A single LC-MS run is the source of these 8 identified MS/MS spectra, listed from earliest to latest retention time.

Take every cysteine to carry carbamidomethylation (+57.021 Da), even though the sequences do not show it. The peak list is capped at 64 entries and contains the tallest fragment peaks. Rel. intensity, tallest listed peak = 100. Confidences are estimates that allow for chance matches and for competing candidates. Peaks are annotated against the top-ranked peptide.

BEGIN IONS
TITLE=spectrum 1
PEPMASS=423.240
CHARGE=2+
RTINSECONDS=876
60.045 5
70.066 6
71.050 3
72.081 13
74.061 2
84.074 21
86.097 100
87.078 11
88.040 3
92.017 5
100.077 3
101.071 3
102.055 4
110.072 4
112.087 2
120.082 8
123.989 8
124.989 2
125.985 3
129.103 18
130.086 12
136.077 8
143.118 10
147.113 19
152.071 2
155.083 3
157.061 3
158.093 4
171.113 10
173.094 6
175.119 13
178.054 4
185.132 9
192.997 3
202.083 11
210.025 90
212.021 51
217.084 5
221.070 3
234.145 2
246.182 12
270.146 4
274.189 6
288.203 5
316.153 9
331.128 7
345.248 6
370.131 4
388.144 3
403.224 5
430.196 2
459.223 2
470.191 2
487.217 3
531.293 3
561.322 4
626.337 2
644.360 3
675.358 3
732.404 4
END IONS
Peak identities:
- 147.113: y1
- 246.182: y2
- 345.248: y3
- 561.322: y5
- 675.358: y6
- 171.113: b2
- 129.103: y1-18
- 130.086: y1-17
- 143.118: a2
- 388.144: internal GNSE
- 60.045: S immonium
- 72.081: V immonium
- 86.097: L/I immonium
- 102.055: E immonium
Peptide matches:
1) LGNSEVVK: 99%
Calculated mass: 844.4654 Da
Intensity explained: 38%
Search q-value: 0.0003
Protein: DNA gyrase subunit B (gyrB, P0A4L9)
Location: 349-356
Observed mass: 844.465 Da
Residues whose order the peaks leave open: L1-G2, S4-E5

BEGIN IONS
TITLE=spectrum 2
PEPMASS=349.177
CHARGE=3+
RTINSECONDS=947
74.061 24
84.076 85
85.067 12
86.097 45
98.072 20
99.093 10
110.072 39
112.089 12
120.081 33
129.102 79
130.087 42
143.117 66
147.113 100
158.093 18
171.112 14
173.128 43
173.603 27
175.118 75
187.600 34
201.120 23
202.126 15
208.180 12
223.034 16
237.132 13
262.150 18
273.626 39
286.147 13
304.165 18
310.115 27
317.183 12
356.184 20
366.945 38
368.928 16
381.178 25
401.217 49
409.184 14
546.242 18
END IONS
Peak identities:
- 175.118: y1
- 304.165: y2
- 401.217: y3
- 237.132: b2
- 187.600: b3^2
- 546.242: b5
- 273.626: b5^2
- 158.093: y1-17
- 286.147: y2-18
- 356.184: b3-18
- 310.115: internal HGD
- 409.184: internal VHGD
- 110.072: H immonium
- 112.089: R-17 immonium
Peptide matches:
1) HVHGDVPER: 99%
Calculated mass: 1044.5101 Da
Intensity explained: 33%
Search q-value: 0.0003
Protein: Exodeoxyribonuclease (exoA, P0A2X3)
Location: 211-219
Observed mass: 1044.509 Da
Residues whose order the peaks leave open: H1-V2, G4-D5

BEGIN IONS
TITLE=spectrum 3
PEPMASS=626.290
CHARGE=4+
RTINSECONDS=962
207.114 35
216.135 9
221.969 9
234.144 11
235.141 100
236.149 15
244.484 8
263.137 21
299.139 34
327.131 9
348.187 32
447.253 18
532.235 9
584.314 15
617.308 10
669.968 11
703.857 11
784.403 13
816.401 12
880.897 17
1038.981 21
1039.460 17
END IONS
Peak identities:
- 234.144: y2
- 348.187: y3
- 447.253: y4
- 584.314: y5
- 784.403: y7
- 1038.981: y18^2
- 263.137: b2
- 216.135: y2-18
- 880.897: y15-17^2
- 235.141: a2
- 299.139: internal YY-28
- 327.131: internal YY
Peptide matches:
1) VYYANNQEDHDRNVAEHVNSK: 90%
Calculated mass: 2501.1320 Da
Intensity explained: 69%
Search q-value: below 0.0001
Protein: Endolytic murein transglycosylase (mltG, A0A0H2ZLQ1)
Location: 529-549
Observed mass: 2501.131 Da
Residues whose order the peaks leave open: V1-Y2, A4-V14, A15-E16, S20-K21

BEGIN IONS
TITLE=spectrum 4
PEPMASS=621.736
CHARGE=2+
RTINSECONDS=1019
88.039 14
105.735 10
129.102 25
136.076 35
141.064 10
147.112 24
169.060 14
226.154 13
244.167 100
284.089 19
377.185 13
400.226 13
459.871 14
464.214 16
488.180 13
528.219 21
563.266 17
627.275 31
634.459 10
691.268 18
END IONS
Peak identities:
- 147.112: y1
- 528.219: y4
- 691.268: y5
- 129.102: y1-18
- 377.185: y3-64
- 464.214: y4-64
- 169.060: b2-18
- 284.089: b3-18
- 88.039: D immonium
- 136.076: Y immonium
Peptide matches:
1) EGDSYYSM[Oxidation]M[Oxidation]K: 90%
Calculated mass: 1241.4580 Da
Intensity explained: 46%
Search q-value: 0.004
Protein: Manganese ABC transporter substrate-binding lipoprotein PsaA (psaA, P0A4G2)
Location: 288-297
Observed mass: 1241.457 Da
Residues whose order the peaks leave open: E1-Y5, S7-M9

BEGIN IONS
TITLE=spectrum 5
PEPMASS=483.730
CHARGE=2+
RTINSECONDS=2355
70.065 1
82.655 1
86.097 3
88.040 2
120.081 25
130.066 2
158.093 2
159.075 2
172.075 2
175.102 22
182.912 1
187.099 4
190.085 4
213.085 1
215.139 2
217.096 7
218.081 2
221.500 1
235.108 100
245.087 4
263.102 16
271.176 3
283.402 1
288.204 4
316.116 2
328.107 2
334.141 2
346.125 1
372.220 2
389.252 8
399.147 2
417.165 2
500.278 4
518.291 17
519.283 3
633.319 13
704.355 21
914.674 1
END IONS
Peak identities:
- 288.204: y2
- 389.252: y3
- 518.291: y4
- 633.319: y5
- 704.355: y6
- 263.102: b2
- 334.141: b3
- 158.093: y1-17
- 271.176: y2-17
- 372.220: y3-17
- 500.278: y4-18
- 88.040: a1
- 235.108: a2
- 215.139: internal TI
- 316.116: internal ADE
- 346.125: internal DET
- 417.165: internal ADET
- 86.097: L/I immonium
- 120.081: F immonium
Peptide matches:
1) DFADETIR: 99%
Calculated mass: 965.4454 Da
Intensity explained: 78%
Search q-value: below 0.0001
Protein: DEAD-box ATP-dependent RNA helicase CshA (cshA, P0A4D7)
Location: 388-395
Observed mass: 965.445 Da
Residues whose order the peaks leave open: D1-F2, I7-R8

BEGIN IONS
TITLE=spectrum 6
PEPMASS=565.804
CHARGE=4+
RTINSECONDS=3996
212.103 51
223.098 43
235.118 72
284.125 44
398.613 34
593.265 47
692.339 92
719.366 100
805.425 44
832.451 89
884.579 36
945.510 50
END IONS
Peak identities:
- 719.366: y6
- 832.451: y7
- 235.118: b2
- 593.265: b6
- 692.339: b7
- 805.425: b8
- 212.103: internal PN
Peptide matches:
1) HPETGAVIIGPNELITEDKAR: 90%
Calculated mass: 2259.1859 Da
Intensity explained: 71%
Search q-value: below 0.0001
Protein: DNA-directed RNA polymerase subunit beta' (rpoC, Q04IK7)
Location: 854-874
Observed mass: 2259.187 Da
Residues whose order the peaks leave open: H1-P2, E3-A6, I9-L14, T16-R21

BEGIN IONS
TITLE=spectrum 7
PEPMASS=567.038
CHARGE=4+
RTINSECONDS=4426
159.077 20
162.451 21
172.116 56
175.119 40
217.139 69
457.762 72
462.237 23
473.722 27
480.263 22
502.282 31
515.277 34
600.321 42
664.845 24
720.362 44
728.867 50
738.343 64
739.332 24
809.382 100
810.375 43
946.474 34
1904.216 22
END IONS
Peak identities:
- 175.119: y1
- 462.237: y4
- 738.343: y6
- 809.382: y7
- 473.722: y8^2
- 159.077: b2
Peptide matches:
1) ASVAALDAHGELALHAFEETGR: 90%
Calculated mass: 2264.1186 Da
Intensity explained: 32%
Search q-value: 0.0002
Protein: Aldehyde-alcohol dehydrogenase (adhE, A0A0H2ZM56)
Location: 49-70
Observed mass: 2264.123 Da
Residues whose order the peaks leave open: A1-S2, V3-L14, F17-E18, E19-G21

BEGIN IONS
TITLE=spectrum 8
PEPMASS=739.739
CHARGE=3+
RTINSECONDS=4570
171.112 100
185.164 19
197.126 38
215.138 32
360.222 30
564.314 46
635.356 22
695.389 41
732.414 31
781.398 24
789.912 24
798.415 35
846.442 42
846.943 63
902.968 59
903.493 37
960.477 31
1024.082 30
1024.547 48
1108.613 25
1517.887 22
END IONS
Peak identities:
- 360.222: y4
- 564.314: y6
- 635.356: y7
- 798.415: y8
- 732.414: y14^2
- 846.442: y16^2
- 171.112: b2
- 781.398: y8-17
- 846.943: b16-18^2
Peptide matches:
1) AVEILNNAERPVIYAGFGGVK: 90%
Calculated mass: 2216.1954 Da
Intensity explained: 49%
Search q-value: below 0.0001
Protein: Pyruvate oxidase (spxB, Q54970)
Location: 199-219
Observed mass: 2216.195 Da
Residues whose order the peaks leave open: A1-V2, E3-L5, A8-I13, G16-F17, G18-K21

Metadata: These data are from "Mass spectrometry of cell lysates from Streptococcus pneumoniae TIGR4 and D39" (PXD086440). Species listed for the study: Streptococcus pneumoniae TIGR4 and Streptococcus pneumoniae D39. Conditions of this sample: strain: TIGR4; genotype: wild type; material: cell lysate; extract: size-exclusion fractions 4-5, >10 kDa, SDS-PAGE band. Enzymatic digestion was performed using trypsin. Note that the instrument was Q Exactive HF.